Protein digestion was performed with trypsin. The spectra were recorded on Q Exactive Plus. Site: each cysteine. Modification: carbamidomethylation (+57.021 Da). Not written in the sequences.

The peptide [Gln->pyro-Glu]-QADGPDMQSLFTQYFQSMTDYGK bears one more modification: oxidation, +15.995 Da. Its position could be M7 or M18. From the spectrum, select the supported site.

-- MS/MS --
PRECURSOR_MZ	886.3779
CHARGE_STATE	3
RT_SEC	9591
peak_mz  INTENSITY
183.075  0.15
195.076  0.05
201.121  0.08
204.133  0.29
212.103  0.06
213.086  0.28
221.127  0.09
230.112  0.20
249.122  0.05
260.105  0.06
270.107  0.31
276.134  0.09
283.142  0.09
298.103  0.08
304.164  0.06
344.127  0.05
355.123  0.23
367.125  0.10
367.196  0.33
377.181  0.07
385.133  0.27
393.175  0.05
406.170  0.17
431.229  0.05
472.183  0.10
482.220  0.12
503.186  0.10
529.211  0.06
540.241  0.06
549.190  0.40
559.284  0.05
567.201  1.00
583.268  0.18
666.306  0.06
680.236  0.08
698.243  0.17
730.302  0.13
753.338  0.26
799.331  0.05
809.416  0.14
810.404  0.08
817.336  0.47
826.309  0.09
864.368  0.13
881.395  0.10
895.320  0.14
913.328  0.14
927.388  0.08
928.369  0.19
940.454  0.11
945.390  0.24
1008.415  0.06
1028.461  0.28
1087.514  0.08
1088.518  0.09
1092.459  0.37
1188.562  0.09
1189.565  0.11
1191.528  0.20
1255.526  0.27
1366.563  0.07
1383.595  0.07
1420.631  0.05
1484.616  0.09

M18 accounts for y7 at 817.336, y9 at 1092.459 and y10 at 1255.526, which M7 cannot do. site: M18 | peptide: [Gln->pyro-Glu]-QADGPDMQSLFTQYFQSM[Oxidation]TDYGK.

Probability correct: 99%
Fragment annotation: b2 183.075; internal SL 201.121; y2 204.133; internal TQ-H2O 212.103; internal PD 213.086; internal FT-CO 221.127; internal TQ 230.112; internal FT 249.122; internal MQ 260.105; a3 270.107; internal FQ 276.134; b3 298.103; internal PDM 344.127; b4 355.123; y3 367.196; internal FTQ 377.181; internal DGPD 385.133; internal TQY 393.175; internal PDMQ 472.183; y4 482.220; internal FTQY 540.241; b6-H2O 549.190; b6 567.201; y5 583.268; y6-CH4SO 666.306; b7-H2O 680.236; b7 698.243; y6 730.302; y7-CH4SO 753.338; y7-H2O 799.331; y7 817.336; b8 826.309; y14-NH3²⁺ 864.368; y8-CH4SO 881.395; b9-H2O 895.320; b9 913.328; y8-H2O 927.388; y8-NH3 928.369; y8 945.390; b10-H2O 1008.415; y9-CH4SO 1028.461; y9 1092.459; y10-CH4SO 1191.528; y10 1255.526; y11-NH3 1366.563; y11 1383.595; y12-CH4SO 1420.631; y12 1484.616